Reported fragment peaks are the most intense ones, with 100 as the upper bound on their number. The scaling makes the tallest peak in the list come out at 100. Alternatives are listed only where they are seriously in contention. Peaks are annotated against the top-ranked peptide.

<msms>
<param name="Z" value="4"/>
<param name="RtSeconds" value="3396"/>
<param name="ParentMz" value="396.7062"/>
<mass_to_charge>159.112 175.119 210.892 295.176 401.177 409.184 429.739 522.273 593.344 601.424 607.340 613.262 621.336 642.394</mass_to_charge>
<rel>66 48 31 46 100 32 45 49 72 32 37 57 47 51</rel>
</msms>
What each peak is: y1 = 175.12; b3 = 401.18; y7^2 = 429.74; b5 = 613.26; y5 = 642.39
Call: REDPDLSELEKPR
Conf.: 90%
Could also be: nothing close
Modified residues: none | Elemental formula: C66H110N20O25 | Precursor error: +0.4 ppm | Explained intensity: 42% | Backbone bonds with an ion: 5 of 12 | Protein: Sister chromatid cohesion protein PDS5 homolog B (Pds5b, Q4VA53) | Location: 1201-1213 | Taxon: Mus musculus | Measured neutral mass: 1582.796 Da | Residues the ladder does not order: R1-D3, P4-D5, S7-E8, L9-P12

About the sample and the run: Material from Mus musculus was analysed. Digestion protease: trypsin. Precursors were fragmented using HCD; instrument: Orbitrap Exploris 480.